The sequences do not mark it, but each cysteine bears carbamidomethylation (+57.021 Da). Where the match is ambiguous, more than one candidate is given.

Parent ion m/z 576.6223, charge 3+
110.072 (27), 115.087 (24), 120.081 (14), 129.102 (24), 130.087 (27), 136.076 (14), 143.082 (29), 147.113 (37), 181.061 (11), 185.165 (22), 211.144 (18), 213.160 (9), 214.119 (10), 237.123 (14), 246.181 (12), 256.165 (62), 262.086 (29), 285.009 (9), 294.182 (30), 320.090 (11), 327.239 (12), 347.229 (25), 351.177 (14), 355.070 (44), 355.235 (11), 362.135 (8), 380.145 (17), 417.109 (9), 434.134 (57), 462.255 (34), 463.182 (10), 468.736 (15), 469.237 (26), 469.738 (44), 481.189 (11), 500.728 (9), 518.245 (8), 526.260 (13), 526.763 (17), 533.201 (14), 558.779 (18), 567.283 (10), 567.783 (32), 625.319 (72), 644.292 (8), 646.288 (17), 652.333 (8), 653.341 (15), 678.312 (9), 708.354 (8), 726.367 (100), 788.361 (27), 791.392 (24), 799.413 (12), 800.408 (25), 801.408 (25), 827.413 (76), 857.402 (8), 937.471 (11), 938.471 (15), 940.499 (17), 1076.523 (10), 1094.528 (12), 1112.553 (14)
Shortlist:
- AALVNM[Oxidation]GDLTTYDTVK, 99%
Mods: oxidation on M6; Elemental formula: C74H122N18O27S; Explained intensity: 58%; Taxon: Homo sapiens; Observed mass: 1726.845 Da; Order taken from the database: N5-M6, G7-D8
Labelled peaks:
110.072 27 unassigned
115.087 24 a2
120.081 14 unassigned
129.102 24 y1-18
130.087 27 y1-17
136.076 14 imm(Y)
143.082 29 b2
147.113 37 y1
181.061 11 unassigned
185.165 22 internal LV-28
211.144 18 unassigned
213.160 9 internal LV
214.119 10 internal VN
237.123 14 unassigned
246.181 12 y2
256.165 62 b3
262.086 29 internal NM[Oxidation]
285.009 9 unassigned
294.182 30 unassigned
320.090 11 internal M[Oxidation]GD
327.239 12 a4
347.229 25 y3
351.177 14 unassigned
355.070 44 unassigned
355.235 11 b4
362.135 8 internal TYD-18
380.145 17 internal TYD
417.109 9 unassigned
434.134 57 internal NM[Oxidation]GD
462.255 34 y4
463.182 10 unassigned
468.736 15 unassigned
469.237 26 unassigned
469.738 44 unassigned
481.189 11 unassigned
500.728 9 unassigned
518.245 8 unassigned
526.260 13 unassigned
526.763 17 unassigned
533.201 14 unassigned
558.779 18 unassigned
567.283 10 unassigned
567.783 32 unassigned
625.319 72 y5
644.292 8 unassigned
646.288 17 unassigned
652.333 8 unassigned
653.341 15 unassigned
678.312 9 y12-18(2+)
708.354 8 y6-18
726.367 100 y6
788.361 27 b8
791.392 24 unassigned
799.413 12 unassigned
800.408 25 unassigned
801.408 25 unassigned
827.413 76 y7
857.402 8 unassigned
937.471 11 unassigned
938.471 15 unassigned
940.499 17 y8
1076.523 10 unassigned
1094.528 12 y10-18
1112.553 14 y10

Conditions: Taxon: Homo sapiens. Proteolysis: trypsin. Fragmentation was done with HCD.